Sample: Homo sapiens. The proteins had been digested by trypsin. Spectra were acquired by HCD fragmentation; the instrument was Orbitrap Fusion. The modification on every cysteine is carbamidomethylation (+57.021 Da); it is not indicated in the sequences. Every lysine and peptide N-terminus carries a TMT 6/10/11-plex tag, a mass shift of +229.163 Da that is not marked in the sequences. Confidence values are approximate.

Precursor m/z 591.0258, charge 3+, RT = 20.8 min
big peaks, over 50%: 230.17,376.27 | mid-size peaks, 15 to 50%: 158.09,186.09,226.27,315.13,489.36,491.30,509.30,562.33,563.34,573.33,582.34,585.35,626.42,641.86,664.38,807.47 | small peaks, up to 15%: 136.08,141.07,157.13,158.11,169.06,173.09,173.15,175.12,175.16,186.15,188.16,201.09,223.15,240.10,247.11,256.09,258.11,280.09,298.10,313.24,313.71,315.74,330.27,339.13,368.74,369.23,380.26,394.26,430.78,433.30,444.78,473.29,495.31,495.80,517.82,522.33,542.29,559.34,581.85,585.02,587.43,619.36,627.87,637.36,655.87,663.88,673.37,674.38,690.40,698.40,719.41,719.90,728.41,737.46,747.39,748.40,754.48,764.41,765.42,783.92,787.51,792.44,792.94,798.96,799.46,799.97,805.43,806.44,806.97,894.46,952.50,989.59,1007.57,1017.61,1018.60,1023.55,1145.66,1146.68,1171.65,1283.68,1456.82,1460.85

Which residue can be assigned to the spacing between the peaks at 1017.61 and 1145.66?
A residue mass of 128.06, that of glutamine (Q), matches the observed gap of 128.05.

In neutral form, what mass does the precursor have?
1770.056 Da, calculated as (m/z − 1.00728) × 3.

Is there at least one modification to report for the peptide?
None.

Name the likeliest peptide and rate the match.
KAETEQHIK
How sure: 0.99

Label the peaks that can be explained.
y1 +K = 376.27; y2 +I = 489.36; y3 +H = 626.42; y3++ = 313.71; y4 +Q = 754.48; b1 +K = 587.43; b3 +AE = 787.51; b3++ = 394.26; b4++ +T = 444.78; b5 +E = 1017.61; b5++ = 509.30; b6 +Q = 1145.66; b6++ = 573.33; b7++ +H = 641.86; b8++ +I = 698.40; y4-NH3 = 737.46; y4-NH3++ = 369.23; precursor-H2O+++ = 585.02; precursor-NH3+++ = 585.35; intact tag = 230.17

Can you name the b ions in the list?
b1, b3, b4, b5, b6, b7 and b8.

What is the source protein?
Arf-GAP with Rho-GAP domain, ANK repeat and PH domain-containing protein 1 (ARAP1, Q96P48), residues 1184 to 1192.

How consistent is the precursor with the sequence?
Calculation gives m/z 591.0275, hence an error of -3.0 ppm.

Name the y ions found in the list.
y1, y2, y3 and y4.